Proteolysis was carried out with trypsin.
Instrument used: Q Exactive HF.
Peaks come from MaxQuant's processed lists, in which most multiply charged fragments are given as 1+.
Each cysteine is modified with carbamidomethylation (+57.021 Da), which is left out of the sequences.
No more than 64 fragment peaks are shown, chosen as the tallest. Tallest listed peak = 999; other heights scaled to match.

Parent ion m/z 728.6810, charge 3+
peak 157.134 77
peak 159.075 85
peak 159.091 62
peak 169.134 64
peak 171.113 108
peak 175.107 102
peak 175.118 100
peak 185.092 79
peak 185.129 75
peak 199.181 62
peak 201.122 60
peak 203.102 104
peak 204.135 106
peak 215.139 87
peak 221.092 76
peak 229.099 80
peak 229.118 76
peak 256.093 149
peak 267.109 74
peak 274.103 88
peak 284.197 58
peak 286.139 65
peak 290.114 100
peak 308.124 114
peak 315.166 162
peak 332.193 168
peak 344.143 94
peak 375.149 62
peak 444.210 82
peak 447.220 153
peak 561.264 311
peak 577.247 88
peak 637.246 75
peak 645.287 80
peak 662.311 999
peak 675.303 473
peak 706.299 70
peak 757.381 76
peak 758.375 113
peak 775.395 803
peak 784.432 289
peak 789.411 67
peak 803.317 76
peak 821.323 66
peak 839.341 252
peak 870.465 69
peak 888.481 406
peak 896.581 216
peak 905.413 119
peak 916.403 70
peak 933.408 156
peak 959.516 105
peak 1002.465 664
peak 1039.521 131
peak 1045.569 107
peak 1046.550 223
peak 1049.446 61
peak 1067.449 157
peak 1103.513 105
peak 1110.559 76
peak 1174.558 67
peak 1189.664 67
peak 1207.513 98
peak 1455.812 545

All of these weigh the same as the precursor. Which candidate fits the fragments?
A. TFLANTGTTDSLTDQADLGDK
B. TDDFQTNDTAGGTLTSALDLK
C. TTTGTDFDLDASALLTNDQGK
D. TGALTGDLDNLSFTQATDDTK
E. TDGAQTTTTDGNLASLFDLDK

C. A count of matched b and y ions gives 0 for A, 1 for B, 13 for C, 1 for D and 3 for E.

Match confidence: secure, 99%
Fragment matches: 204.135 y2, 332.193 y3, 447.220 y4, 561.264 y5, 662.311 y6, 775.395 y7, 888.481 y8, 959.516 y9, 1046.550 y10, 203.102 b2, 577.247 b6, 839.341 b8, 1067.449 b10, 315.166 y3-NH3, 645.287 y6-NH3, 757.381 y7-H2O, 758.375 y7-NH3, 870.465 y8-H2O, 185.092 b2-H2O, 286.139 b3-H2O, 444.210 b5-H2O, 706.299 b7-H2O, 1049.446 b10-H2O, 1207.513 b12-H2O, 175.107 a2, 157.134 int(AL-CO), 159.075 int(TG), 185.129 int(AL), 201.122 int(DL-CO), 215.139 int(LT), 229.118 int(DL), 256.093 int(GTD-H2O), 274.103 int(GTD), 344.143 int(DLD), 375.149 int(TGTD)